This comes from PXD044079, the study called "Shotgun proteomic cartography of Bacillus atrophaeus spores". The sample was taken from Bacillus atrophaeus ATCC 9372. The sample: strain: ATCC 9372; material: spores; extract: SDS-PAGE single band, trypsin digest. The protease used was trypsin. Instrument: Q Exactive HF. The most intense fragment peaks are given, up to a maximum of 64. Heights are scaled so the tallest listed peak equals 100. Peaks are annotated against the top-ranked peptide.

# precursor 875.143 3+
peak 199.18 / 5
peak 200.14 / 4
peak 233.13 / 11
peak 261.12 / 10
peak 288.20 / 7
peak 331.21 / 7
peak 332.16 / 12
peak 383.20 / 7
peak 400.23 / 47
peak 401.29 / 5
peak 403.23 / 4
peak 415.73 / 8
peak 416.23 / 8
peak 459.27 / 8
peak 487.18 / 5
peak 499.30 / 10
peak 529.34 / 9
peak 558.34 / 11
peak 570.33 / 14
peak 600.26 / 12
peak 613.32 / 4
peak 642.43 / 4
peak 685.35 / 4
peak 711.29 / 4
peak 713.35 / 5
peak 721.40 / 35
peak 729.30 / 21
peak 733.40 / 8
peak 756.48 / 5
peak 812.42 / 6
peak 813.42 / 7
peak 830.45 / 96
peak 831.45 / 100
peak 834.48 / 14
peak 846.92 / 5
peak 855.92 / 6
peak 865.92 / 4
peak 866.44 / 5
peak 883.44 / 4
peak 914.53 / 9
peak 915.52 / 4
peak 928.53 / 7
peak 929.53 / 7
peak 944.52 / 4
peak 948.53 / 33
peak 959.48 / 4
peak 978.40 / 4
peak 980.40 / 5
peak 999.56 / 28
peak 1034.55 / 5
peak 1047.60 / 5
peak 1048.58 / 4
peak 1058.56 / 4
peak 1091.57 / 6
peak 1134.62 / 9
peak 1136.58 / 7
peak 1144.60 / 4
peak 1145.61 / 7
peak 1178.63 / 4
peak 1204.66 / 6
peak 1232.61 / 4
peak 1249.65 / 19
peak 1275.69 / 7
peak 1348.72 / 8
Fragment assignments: {"y3": 331.21, "y4": 459.27, "y5": 558.34, "y6": 721.40, "y7": 834.48, "y8": 948.53, "y9": 1047.60, "y10": 1134.62, "y11": 1249.65, "y12": 1348.72, "b9": 1034.55, "b10": 1091.57, "b11": 1204.66, "b12": 1275.69, "y11-NH3": 1232.61}
Top hit: VKYTVDQTVGLAVDSVNIYVQGVR
Posterior probability: 0.99
Mods: none
Calculated mass: 2622.4017 Da
Explained intensity: 24%
Cleavages seen: 13 of 23
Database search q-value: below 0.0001
From protein: YloU (BATR1942_05710, A0ABM5LWK9)
Location: 93-116
Measured neutral mass: 2622.407 Da
Likely also present: AQDGDILVAGGMESMSNIPYAVPAGR (3+), giving y4 400.23, b5 487.18, y5 499.30, y6 570.33, b6 600.26, y7 733.40, y8 830.45